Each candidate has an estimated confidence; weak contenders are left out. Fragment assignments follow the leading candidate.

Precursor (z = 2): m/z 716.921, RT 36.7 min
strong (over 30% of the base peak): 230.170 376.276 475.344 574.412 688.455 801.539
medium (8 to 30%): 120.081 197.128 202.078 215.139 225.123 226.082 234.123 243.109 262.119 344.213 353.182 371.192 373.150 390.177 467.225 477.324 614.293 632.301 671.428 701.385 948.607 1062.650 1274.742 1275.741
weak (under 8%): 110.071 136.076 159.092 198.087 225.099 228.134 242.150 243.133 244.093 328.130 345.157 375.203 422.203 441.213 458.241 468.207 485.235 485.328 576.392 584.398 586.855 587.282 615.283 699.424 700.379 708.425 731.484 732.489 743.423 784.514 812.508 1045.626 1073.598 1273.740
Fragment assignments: 475.344: y2 | 376.276: y1 | 688.455: y4 | 801.539: y5 | 574.412: y3 | 230.170: cleaved tag | 353.182: b3-H2O | 948.607: y6 | 120.081: imm F | 243.109: int. QN | 215.139: a2 | 1062.650: y7 | 614.293: b5-H2O | 225.123: b2-H2O | 467.225: b4-H2O | 390.177: int. QNF | 671.428: y4-NH3 | 262.119: int. NF | 234.123: int. NF-CO | 371.192: b3 | 632.301: b5 | 242.150: int. LQ | 375.203: int. NFL | 468.207: b4-NH3 | 485.235: b4 | 243.133: b2 | 228.134: int. LN | 615.283: b5-NH3 | 784.514: y5-NH3 | 1045.626: y7-NH3
Potential peptides:
- ELQNFLNVVK[TMT6plex] 0.99
Mods: a TMT 6/10/11-plex tag on K10 | Intensity explained: 76% | Cleavages seen: 8 of 9 | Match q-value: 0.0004 | Measured neutral mass: 1431.827 Da | Order not shown by the fragments: E1-L2

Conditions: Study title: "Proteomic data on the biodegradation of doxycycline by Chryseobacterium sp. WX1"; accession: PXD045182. Origin (species): Chryseobacterium sp. P567. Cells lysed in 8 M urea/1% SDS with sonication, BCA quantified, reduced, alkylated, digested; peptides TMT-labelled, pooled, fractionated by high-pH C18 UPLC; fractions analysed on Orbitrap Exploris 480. Proteins were proteolysed with trypsin. Precursors were fragmented using HCD; instrument: Orbitrap Exploris 480.